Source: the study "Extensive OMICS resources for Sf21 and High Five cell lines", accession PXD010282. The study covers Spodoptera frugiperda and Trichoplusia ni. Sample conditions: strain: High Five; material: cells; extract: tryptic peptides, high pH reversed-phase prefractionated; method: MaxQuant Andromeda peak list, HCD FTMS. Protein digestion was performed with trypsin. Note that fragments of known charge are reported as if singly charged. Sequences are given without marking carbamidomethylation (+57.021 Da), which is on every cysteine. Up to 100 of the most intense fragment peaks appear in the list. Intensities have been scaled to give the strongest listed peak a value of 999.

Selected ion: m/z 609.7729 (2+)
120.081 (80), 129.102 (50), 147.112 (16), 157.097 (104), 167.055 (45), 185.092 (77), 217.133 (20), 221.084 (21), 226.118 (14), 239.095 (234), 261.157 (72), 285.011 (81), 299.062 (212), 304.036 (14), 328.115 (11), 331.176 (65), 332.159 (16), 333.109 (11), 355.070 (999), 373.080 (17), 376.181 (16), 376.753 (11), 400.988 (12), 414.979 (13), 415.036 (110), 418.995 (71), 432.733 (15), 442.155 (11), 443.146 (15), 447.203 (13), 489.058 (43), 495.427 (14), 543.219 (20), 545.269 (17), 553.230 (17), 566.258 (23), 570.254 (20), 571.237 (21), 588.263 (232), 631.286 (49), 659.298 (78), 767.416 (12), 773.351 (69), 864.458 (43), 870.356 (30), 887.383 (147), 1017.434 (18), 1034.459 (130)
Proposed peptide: SPFNNAPDDNK
Estimated confidence: 99%
Mass error: -0.0 ppm
Bond coverage: 9 of 10
Precursor neutral mass: 1217.531 Da
Matched peaks:
m/z 588.263: y5
m/z 887.383: y8
m/z 1034.459: y9
m/z 157.097: a2
m/z 120.081: imm. F
m/z 659.298: y6
m/z 185.092: b2
m/z 261.157: y2
m/z 773.351: y7
m/z 129.102: y1-H2O
m/z 631.286: b6
m/z 870.356: y8-NH3
m/z 566.258: y10++
m/z 571.237: y5-NH3
m/z 543.219: b5-NH3
m/z 570.254: y5-H2O
m/z 1017.434: y9-NH3
m/z 147.112: y1
m/z 332.159: b3
m/z 376.181: y3
m/z 442.155: internal PDDN
m/z 328.115: internal PDD